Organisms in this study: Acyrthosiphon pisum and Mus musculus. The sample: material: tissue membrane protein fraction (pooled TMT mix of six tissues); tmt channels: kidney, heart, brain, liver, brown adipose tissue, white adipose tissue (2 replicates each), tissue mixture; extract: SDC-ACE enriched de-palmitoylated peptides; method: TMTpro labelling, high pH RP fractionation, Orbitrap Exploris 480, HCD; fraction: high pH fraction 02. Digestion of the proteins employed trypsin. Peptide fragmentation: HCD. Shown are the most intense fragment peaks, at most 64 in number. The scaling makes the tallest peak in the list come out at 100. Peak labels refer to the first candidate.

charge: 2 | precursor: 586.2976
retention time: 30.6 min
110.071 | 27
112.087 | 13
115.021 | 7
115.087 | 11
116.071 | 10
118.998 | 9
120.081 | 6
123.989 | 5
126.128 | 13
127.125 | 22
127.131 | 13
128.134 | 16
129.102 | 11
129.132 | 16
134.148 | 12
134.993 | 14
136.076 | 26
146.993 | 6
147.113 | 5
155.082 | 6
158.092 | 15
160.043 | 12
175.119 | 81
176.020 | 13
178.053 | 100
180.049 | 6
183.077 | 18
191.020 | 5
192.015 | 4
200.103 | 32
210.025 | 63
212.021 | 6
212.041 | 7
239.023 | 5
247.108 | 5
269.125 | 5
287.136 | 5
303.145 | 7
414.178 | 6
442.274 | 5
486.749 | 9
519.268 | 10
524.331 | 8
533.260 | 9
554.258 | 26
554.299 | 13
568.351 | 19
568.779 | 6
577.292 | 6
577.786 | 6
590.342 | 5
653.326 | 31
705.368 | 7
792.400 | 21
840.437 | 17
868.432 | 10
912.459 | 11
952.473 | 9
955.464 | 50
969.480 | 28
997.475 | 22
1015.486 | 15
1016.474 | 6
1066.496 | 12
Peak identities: 175.119 is y1; 554.258 is y4; 653.326 is y5; 486.749 is y7++; 200.103 is b2; 519.268 is b4; 705.368 is b6; 868.432 is b7; 997.475 is b8; 158.092 is y1-NH3; 287.136 is y2-NH3; 792.400 is y6-NH3; 955.464 is y7-NH3; 183.077 is b2-NH3; 840.437 is a7; 969.480 is a8; 577.292 is precursor-H2O++; 577.786 is precursor-NH3++; 112.087 is Imm-R-NH3; 136.076 is Imm-Y
Rank 1: AQYRVSYER (prob. 99%)
Modified residues: none; Formula: C51H78N16O16; Calculated mass: 1170.5782 Da; Intensity explained: 43%; Bond coverage: 6 of 8; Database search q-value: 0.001; Protein match: Neuroblastoma amplified sequence (Nbas, E9Q411); Location: 1160-1168; Organism: Mus musculus; Neutral mass: 1170.581 Da